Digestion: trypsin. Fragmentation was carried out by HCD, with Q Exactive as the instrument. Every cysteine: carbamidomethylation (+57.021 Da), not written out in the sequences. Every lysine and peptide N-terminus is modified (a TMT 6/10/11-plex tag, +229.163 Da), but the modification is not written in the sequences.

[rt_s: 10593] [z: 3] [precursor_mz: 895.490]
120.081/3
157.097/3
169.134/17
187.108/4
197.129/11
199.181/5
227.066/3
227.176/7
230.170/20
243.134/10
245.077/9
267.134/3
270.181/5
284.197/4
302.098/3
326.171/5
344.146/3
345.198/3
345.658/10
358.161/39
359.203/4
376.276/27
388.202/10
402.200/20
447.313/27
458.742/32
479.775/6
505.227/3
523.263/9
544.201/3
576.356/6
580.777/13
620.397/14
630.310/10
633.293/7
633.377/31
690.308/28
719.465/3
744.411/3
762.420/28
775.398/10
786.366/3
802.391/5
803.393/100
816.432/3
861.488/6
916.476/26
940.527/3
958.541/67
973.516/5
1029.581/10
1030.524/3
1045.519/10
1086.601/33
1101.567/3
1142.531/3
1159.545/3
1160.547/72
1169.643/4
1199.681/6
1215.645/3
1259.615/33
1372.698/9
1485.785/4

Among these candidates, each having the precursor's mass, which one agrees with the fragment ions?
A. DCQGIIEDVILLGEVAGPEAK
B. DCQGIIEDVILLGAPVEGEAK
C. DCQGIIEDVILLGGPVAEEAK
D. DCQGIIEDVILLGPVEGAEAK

B

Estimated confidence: very strong
Peak identities:
- int PV-CO, 169.134
- int PV, 197.129
- int II-CO, 199.181
- int ED-H2O, 227.066
- int II, 227.176
- tag ion, 230.170
- int IE, 243.134
- int ED, 245.077
- int GII, 284.197
- int PVE, 326.171
- int EDV, 344.146
- b1, 345.198
- int IED, 358.161
- y1, 376.276
- y2, 447.313
- y7 2+, 479.775
- b2, 505.227
- y3, 576.356
- b3, 633.293
- y4, 633.377
- b4, 690.308
- y5-H2O, 744.411
- y5, 762.420
- a5, 775.398
- b5-NH3, 786.366
- b5, 803.393
- y6, 861.488
- b6, 916.476
- y7-H2O, 940.527
- y7, 958.541
- y8, 1029.581
- b7, 1045.519
- y9, 1086.601
- b8-H2O, 1142.531
- b8, 1160.547
- y10, 1199.681
- b9, 1259.615
- b10, 1372.698
- b11, 1485.785